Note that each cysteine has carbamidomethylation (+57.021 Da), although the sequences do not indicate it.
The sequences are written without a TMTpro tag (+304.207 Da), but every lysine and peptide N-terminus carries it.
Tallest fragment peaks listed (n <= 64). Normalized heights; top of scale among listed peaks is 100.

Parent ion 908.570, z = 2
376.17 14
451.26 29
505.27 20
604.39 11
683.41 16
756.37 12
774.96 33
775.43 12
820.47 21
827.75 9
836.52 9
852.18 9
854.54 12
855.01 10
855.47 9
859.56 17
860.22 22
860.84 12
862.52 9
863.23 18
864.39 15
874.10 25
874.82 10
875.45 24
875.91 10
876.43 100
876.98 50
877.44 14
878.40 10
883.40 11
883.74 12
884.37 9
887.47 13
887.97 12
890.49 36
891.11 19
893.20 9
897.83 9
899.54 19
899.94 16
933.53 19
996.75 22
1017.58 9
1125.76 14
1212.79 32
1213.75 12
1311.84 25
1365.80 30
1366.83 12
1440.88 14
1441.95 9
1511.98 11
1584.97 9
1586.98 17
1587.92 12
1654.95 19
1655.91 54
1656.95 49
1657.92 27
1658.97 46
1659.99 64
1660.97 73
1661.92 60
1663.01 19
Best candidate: VTDAEIKK (confidence 0.90)
Formula: C63[13C]21H145N13[15N]6O23
Intensity explained: 17%
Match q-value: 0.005
Neutral mass: 1815.125 Da
What each peak is: y1 451.26; y2 883.74; y3 996.75; y4 1125.76; y6 1311.84; b2 505.27; b5 820.47; b6 933.53; b7 1365.80; b7++ 683.41; prec-H2O++ 899.54; b7 13C 1366.83

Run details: Organism(s): Homo sapiens. Conditions of this sample: material: cultured cells; mixed conditions: mesothelioma patient-derived cell lines 7T, 8T, 13T and healthy primary control cells. Proteins were cut into peptides with trypsin. Precursors were fragmented using CID; instrument: Orbitrap Fusion Lumos. Expect fragment mass errors of up to 0.5 m/z.